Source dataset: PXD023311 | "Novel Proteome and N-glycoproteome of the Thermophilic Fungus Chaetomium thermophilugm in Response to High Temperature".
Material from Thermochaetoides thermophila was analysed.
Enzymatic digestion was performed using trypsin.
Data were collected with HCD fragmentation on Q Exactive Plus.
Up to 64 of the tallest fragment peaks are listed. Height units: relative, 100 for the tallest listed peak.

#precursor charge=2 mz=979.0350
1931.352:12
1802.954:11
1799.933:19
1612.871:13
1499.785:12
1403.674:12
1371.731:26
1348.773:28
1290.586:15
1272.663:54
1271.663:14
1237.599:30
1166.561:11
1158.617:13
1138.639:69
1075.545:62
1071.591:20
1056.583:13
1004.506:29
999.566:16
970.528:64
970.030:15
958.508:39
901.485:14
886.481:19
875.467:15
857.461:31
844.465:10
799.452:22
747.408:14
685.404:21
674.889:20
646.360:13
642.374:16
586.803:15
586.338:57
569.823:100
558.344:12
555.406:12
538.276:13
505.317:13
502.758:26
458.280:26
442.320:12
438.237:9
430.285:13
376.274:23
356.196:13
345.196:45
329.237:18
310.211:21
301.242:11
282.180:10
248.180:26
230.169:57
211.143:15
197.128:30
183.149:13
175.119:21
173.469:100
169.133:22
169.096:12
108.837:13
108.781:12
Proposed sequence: (+229.16)-DLQVNSLGGGVSQALGGR, 99%
Theoretical neutral mass: 1956.0591 Da | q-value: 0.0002 | Source protein: Zinc finger domain-containing protein (CTHT_0030290, G0S3Q9) | Protein positions: 778-795 | Taxon: Chaetomium thermophilum | Neutral mass: 1956.055 Da | Residues whose order the peaks leave open: G10-G17
Peaks accounted for:
1931.352:12 unassigned
1802.954:11 unassigned
1799.933:19 unassigned
1612.871:13 y17
1499.785:12 y16
1403.674:12 unassigned
1371.731:26 y15
1348.773:28 unassigned
1290.586:15 unassigned
1272.663:54 y14
1271.663:14 unassigned
1237.599:30 unassigned
1166.561:11 unassigned
1158.617:13 y13
1138.639:69 unassigned
1075.545:62 unassigned
1071.591:20 y12
1056.583:13 b8
1004.506:29 unassigned
999.566:16 b7
970.528:64 precursor-NH3++
970.030:15 precursor-H2O++
958.508:39 y11
901.485:14 y10
886.481:19 b6
875.467:15 unassigned
857.461:31 unassigned
844.465:10 y9
799.452:22 b5
747.408:14 unassigned
685.404:21 b4
674.889:20 unassigned
646.360:13 unassigned
642.374:16 unassigned
586.803:15 unassigned
586.338:57 b3
569.823:100 unassigned
558.344:12 a3
555.406:12 unassigned
538.276:13 unassigned
505.317:13 unassigned
502.758:26 unassigned
458.280:26 b2
442.320:12 unassigned
438.237:9 unassigned
430.285:13 a2
376.274:23 unassigned
356.196:13 unassigned
345.196:45 b1
329.237:18 unassigned
310.211:21 unassigned
301.242:11 unassigned
282.180:10 unassigned
248.180:26 unassigned
230.169:57 tag ion
211.143:15 unassigned
197.128:30 unassigned
183.149:13 unassigned
175.119:21 y1
173.469:100 unassigned
169.133:22 unassigned
169.096:12 unassigned
108.837:13 unassigned
108.781:12 unassigned